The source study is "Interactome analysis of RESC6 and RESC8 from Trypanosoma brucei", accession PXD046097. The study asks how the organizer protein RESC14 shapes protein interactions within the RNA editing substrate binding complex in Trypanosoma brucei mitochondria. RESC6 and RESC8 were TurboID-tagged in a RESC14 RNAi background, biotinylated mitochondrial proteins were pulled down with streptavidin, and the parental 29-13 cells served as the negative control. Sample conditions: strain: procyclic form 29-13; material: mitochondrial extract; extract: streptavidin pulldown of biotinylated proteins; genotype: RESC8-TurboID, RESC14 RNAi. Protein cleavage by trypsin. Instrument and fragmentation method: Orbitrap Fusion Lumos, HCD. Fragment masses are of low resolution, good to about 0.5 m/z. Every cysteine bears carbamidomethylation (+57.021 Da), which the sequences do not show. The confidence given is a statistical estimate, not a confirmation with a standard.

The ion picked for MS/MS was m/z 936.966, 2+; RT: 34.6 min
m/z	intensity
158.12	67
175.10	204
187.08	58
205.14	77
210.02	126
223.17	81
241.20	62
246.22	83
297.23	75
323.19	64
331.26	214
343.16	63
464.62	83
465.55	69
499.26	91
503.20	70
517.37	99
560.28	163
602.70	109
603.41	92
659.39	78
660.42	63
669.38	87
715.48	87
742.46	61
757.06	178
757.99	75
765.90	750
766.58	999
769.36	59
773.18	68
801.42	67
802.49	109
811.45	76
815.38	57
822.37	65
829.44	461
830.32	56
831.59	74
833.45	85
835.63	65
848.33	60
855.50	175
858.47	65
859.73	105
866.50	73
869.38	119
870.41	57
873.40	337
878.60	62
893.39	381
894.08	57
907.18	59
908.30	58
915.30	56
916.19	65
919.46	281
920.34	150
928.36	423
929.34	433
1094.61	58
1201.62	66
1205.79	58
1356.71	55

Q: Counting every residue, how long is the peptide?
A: 16 residues in total.

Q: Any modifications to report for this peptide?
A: Negative.

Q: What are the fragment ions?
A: 158.12 is y1-NH3+, 175.10 is y1+, 331.26 is y2+, 343.16 is b3+, 499.26 is y4-H2O+, 517.37 is y4+, 602.70 is y10++, 669.38 is b6+, 757.06 is y13-H2O++, 765.90 is y13++, 869.38 is b8+, 870.41 is b8+ isotope, 873.40 is y15++, 928.36 is prec-H2O++, 1094.61 is b10+, 1356.71 is b12+

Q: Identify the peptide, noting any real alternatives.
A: KVDPNDLSPQFDADRR 0.99

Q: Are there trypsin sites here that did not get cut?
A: Missed cleavages: 2; C-terminal to K1 and R15.